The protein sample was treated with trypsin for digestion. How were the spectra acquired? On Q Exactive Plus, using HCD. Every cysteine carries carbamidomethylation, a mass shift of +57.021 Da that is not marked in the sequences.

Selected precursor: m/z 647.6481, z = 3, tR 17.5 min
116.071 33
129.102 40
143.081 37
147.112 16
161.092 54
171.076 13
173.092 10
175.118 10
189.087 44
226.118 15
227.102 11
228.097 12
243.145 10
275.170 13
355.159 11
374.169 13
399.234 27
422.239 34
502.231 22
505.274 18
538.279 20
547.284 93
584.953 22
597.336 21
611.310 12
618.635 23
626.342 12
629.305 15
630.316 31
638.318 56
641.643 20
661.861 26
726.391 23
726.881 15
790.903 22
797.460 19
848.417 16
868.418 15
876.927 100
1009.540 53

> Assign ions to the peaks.
y1 +K at 147.112 | y2 +Q at 275.170 | y7 at 797.460 | y7 2+ at 399.234 | y9 +PD at 1009.540 | y9 2+ at 505.274 | y11 2+ +NK at 626.342 | y12 2+ +A at 661.861 | y14 2+ +EE at 790.903 | y15 2+ +D at 848.417 | y16 2+ +G at 876.927 | y16 3+ at 584.953 | y17 3+ +T at 618.635 | b2 +ST at 189.087 | y1-H2O at 129.102 | y16-NH3 2+ at 868.418 | b2-H2O at 171.076 | b3-H2O at 228.097 | a2 at 161.092 | parent-H2O 3+ at 641.643 | int(NK) at 243.145

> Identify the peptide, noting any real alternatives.
STGDEEANKPDAPRPTQK
Estimated confidence: almost certain, 99%